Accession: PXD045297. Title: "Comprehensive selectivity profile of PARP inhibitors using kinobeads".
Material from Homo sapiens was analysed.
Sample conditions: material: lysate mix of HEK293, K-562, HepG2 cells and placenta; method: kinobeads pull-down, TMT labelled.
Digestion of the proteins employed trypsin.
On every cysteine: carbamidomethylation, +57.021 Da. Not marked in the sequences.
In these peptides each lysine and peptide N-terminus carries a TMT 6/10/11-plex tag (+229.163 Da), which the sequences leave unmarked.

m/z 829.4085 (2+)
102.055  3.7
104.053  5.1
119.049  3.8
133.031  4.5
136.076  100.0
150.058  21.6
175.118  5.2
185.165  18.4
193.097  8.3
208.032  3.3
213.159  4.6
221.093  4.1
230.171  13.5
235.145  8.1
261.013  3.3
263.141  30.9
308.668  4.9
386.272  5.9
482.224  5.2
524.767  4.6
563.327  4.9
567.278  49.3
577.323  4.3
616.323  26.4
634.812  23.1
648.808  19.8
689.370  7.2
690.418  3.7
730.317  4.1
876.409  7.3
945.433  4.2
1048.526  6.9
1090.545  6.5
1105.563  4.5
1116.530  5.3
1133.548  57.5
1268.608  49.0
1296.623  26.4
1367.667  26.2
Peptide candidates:
#1 RDDMESLGYVLM [almost certain]
Formula: C68[13C]4H117N16[15N]O23S2
Precursor error: -1.8 ppm
Matched intensity: 66%
Bond coverage: 8 of 11
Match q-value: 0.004
Protein's organism: Homo sapiens
Neutral mass: 1656.802 Da
Cleavage: one end was not made by the enzyme
Labelled peaks: 136.076 Y immonium, 1133.548 b8, 567.278 b8++, 263.141 y2, 616.323 b3, 150.058 y1, 648.808 b9++, 185.165 int VL-CO, 230.171 intact tag, 193.097 int GY-CO, 876.409 b5, 386.272 b1, 1116.530 b8-NH3, 482.224 b6++, 104.053 M immonium, 213.159 int VL, 945.433 b6-H2O, 221.093 int GY, 102.055 E immonium